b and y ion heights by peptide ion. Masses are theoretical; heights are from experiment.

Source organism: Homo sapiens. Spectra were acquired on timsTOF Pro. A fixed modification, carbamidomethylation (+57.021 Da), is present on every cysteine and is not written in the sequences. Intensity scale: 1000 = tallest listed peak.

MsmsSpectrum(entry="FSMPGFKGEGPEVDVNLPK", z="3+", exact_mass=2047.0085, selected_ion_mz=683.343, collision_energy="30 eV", msms=[(235.108, 289, "b2"), (244.166, 289, "y2"), (357.250, 296, "y3"), (392.732, 225, "y7^2"), (463.201, 70, "b4"), (471.293, 162, "y4"), (505.779, 711, "y9^2"), (570.361, 416, "y5"), (627.322, 246, "y12^2"), (685.388, 310, "y6"), (691.370, 303, "y13^2"), (739.835, 70, "b14^2"), (784.456, 542, "y7"), (793.415, 218, "y15^2"), (841.941, 1000, "y16^2"), (907.461, 408, "y17^2"), (913.499, 204, "y8"), (950.977, 289, "y18^2"), (951.459, 599, "b18^2"), (1038.471, 77, "b10"), (1067.573, 134, "y10"), (1253.637, 176, "y12"), (1381.732, 162, "y13")])

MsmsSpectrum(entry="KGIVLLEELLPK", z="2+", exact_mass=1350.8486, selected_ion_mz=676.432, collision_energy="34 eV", msms=[(244.166, 887, "y2"), (299.208, 170, "b3"), (357.250, 189, "y3"), (398.276, 868, "b4"), (470.334, 698, "y4"), (511.360, 434, "b5"), (624.444, 472, "b6"), (728.419, 1000, "y6"), (841.503, 377, "y7"), (954.587, 453, "y8"), (995.614, 208, "b9"), (1053.655, 377, "y9"), (1108.698, 924, "b10"), (1223.761, 906, "y11")])

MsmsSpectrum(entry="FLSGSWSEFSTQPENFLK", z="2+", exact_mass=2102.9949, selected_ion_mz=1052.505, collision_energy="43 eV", msms=[(260.197, 468, "y2"), (492.245, 355, "b5"), (521.308, 323, "y4"), (747.404, 371, "y6"), (875.462, 839, "y7"), (894.399, 387, "b8"), (976.510, 887, "y8"), (1063.542, 516, "y9"), (1128.500, 177, "b10"), (1210.610, 1000, "y10"), (1229.547, 306, "b11"), (1339.653, 436, "y11"), (1357.606, 452, "b12"), (1426.685, 645, "y12")])

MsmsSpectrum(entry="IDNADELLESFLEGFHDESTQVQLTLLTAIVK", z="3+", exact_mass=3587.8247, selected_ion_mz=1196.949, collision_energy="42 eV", msms=[(359.265, 134, "y3"), (529.225, 911, "b5"), (531.350, 821, "y5"), (644.434, 836, "y6"), (658.268, 880, "b6"), (714.445, 194, "y13^2"), (822.483, 925, "y15^2"), (858.566, 269, "y8"), (884.436, 582, "b8"), (1013.479, 567, "b9"), (1050.570, 940, "y19^2"), (1099.708, 358, "y10"), (1115.092, 836, "y20^2"), (1171.634, 896, "y21^2"), (1196.035, 716, "b21^2"), (1198.777, 642, "y11"), (1245.168, 478, "y22^2"), (1245.569, 567, "b22^2"), (1288.684, 194, "y23^2"), (1309.598, 507, "b23^2"), (1353.205, 149, "y24^2"), (1409.747, 134, "y25^2"), (1466.289, 1000, "y26^2"), (1473.206, 358, "b26^2"), (1489.706, 313, "b13"), (1530.811, 716, "y27^2"), (1623.843, 746, "y29^2"), (1672.333, 597, "b30^2"), (1693.796, 313, "b15")])

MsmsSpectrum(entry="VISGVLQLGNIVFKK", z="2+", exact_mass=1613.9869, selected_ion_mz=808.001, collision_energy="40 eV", msms=[(275.208, 620, "y2"), (357.213, 186, "b4"), (422.276, 823, "y3"), (456.282, 708, "b5"), (521.345, 203, "y4"), (569.366, 434, "b6"), (634.429, 265, "y5"), (697.424, 478, "b7"), (748.472, 398, "y6"), (805.493, 1000, "y7"), (810.508, 80, "b8"), (918.577, 504, "y8"), (981.573, 363, "b10"), (1046.636, 584, "y9"), (1094.657, 487, "b11"), (1159.720, 540, "y10"), (1193.725, 106, "b12"), (1258.788, 292, "y11"), (1315.810, 398, "y12"), (1402.842, 611, "y13")])

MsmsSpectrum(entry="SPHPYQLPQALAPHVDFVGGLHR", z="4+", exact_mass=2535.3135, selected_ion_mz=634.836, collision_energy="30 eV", msms=[(312.178, 415, "y2"), (322.151, 358, "b3"), (355.666, 1000, "b6^2"), (412.208, 915, "b7^2"), (419.204, 387, "b4"), (482.283, 85, "y4"), (539.305, 462, "y5"), (560.283, 509, "b10^2"), (568.802, 745, "y10^2"), (582.267, 462, "b5"), (617.328, 783, "y11^2"), (638.373, 255, "y6"), (652.847, 453, "y12^2"), (709.389, 594, "y13^2"), (710.326, 406, "b6"), (744.907, 717, "y14^2"), (769.399, 670, "b14^2"), (785.442, 377, "y7"), (808.936, 613, "y15^2"), (823.410, 387, "b7"), (857.463, 802, "y16^2"), (876.447, 302, "b16^2"), (900.469, 94, "y8"), (999.515, 472, "b18^2"), (999.537, 349, "y9"), (1119.558, 349, "b10"), (1136.596, 85, "y10"), (1233.649, 330, "y11"), (1488.807, 208, "y14")])

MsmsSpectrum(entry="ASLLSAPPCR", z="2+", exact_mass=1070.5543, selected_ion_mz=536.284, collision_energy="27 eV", msms=[(432.202, 591, "y3"), (472.277, 247, "b5"), (529.255, 1000, "y4"), (600.292, 742, "y5"), (687.324, 452, "y6"), (800.408, 473, "y7"), (913.492, 118, "y8")])